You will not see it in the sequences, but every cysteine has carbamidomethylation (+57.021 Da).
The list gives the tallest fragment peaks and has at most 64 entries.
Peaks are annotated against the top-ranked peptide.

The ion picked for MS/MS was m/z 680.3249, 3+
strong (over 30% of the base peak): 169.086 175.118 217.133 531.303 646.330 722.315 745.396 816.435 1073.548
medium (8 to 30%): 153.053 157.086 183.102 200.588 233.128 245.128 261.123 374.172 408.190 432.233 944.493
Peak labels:
ion	m/z
y1	175.118
y3	432.233
y4	531.303
y5	646.330
y6	745.396
y7	816.435
y8	944.493
y9	1073.548
b6	722.315
FP-CO internal	217.133
PY-CO internal	233.128
FP internal	245.128
PY internal	261.123
PFE internal	374.172
PYF internal	408.190
Best match: AQDPYFPFEQAVDVWAR [confident]
Mods: none
Formula: C96H131N23O27
Theoretical neutral mass: 2037.9585 Da
Precursor error: -2.7 ppm
Matched intensity: 87%
Bonds covered: 9 of 16
Protein match: Peptidase M3A/M3B catalytic domain-containing protein (CHLRE_01g023350v5, A0A2K3E673)
Location: 295-311
Order not shown by the fragments: A1-F6, P7-F8, W15-A16

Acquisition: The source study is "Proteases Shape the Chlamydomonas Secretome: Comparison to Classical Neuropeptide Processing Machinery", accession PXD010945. The sample was sourced from Chlamydomonas reinhardtii. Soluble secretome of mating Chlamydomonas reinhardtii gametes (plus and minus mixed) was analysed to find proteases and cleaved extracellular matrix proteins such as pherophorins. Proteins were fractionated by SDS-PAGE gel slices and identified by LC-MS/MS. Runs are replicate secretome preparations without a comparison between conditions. The peptides result from digestion with trypsin. Measurements were performed with Orbitrap Fusion as the instrument.